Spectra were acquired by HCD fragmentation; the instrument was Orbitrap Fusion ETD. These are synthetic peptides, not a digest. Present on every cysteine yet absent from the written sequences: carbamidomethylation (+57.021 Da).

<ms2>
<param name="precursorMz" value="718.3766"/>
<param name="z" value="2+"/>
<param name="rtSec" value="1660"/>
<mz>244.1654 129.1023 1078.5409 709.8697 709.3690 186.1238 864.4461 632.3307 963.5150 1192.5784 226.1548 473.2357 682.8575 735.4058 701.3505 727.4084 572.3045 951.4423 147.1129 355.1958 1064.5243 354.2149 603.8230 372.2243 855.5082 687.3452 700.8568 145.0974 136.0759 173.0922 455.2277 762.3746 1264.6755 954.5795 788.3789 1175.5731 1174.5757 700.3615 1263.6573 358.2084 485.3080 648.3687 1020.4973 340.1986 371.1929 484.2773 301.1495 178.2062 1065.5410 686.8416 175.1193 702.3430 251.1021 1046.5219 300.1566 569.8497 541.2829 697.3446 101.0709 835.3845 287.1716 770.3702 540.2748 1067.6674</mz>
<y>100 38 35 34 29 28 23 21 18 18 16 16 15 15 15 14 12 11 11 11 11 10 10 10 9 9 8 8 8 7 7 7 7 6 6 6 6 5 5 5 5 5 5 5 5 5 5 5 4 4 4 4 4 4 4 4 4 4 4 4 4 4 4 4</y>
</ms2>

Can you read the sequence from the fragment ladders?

The precursor appears at m/z 718.3766 with charge 2+; its neutral mass is 1434.739 Da.

From a start of water plus a proton (19.018), the y ions read from the C-terminal end:
y1 147.1129: +128.0951 = K
y2 244.1654: +97.0525 = P
y3 372.2243: +128.0589 = Q
y4 485.3080: +113.0837 = L/I
y5 648.3687: +163.0607 = Y
y6 735.4058: +87.0371 = S
y7 864.4461: +129.0403 = E
y8 963.5150: +99.0689 = V
y9 1078.5409: +115.0259 = D
y11 1263.6573: +185.1164 = tentatively G + K, order unknown
Gap from the last y ion to MH+: 172.09 = tentatively A + T, order unknown

b ladder as read from the N-terminus, with a proton (1.007) as the base:
b2 173.0922: +172.0849 = tentatively A + T, order unknown
b4 358.2084: +185.1162 = tentatively G + K, order unknown
b5 473.2357: +115.0273 = D
b6 572.3045: +99.0688 = V
b7 701.3505: +129.0460 = E
b8 788.3789: +87.0284 = S
b9 951.4423: +163.0634 = Y
b10 1064.5243: +113.0820 = L/I
b11 1192.5784: +128.0541 = Q
Subtracting water and the last b ion from MH+: 225.16 = tentatively K + P, order unknown

That gives [gap 172.0849][gap 185.1162]DVESYLQPK; these steps do not settle the rest. Leu and Ile weigh the same, so both are written L.

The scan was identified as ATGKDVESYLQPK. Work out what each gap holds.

Gap 172.0849 -> AT (172.085)
Gap 185.1162 -> GK (185.116)
Total: 1434.735 Da calculated, 1434.739 Da from the precursor.

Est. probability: 99%
Annotation:
| m/z | ion |
|---|---|
| 244.17 | y2 |
| 129.10 | y1-H2O |
| 1078.54 | y9 |
| 709.87 | precursor-H2O 2+ isotope |
| 709.37 | precursor-H2O 2+ |
| 186.12 | int. GK |
| 864.45 | y7 |
| 632.33 | y11 2+ |
| 963.52 | y8 |
| 1192.58 | b11 |
| 226.15 | y2-H2O |
| 473.24 | b5 |
| 682.86 | y12 2+ |
| 735.41 | y6 |
| 701.35 | b7 |
| 572.30 | b6 |
| 951.44 | b9 |
| 147.11 | y1 |
| 355.20 | y3-NH3 |
| 1064.52 | b10 |
| 354.21 | y3-H2O |
| 603.82 | y10 2+ |
| 372.22 | y3 |
| 145.10 | a2 |
| 136.08 | immonium Y |
| 173.09 | b2 |
| 455.23 | b5-H2O |
| 1264.68 | y11 isotope |
| 788.38 | b8 |
| 1175.57 | b11-H2O isotope |
| 1174.58 | b11-H2O |
| 1263.66 | y11 |
| 358.21 | b4 |
| 485.31 | y4 |
| 648.37 | y5 |
| 340.20 | b4-H2O |
| 301.15 | int. GKD |
| 1065.54 | b10 isotope |
| 702.34 | b7 isotope |
| 251.10 | int. SY |
| 1046.52 | b10-H2O |
| 101.07 | immonium Q |
| 287.17 | int. TGK |
| 770.37 | b8-H2O |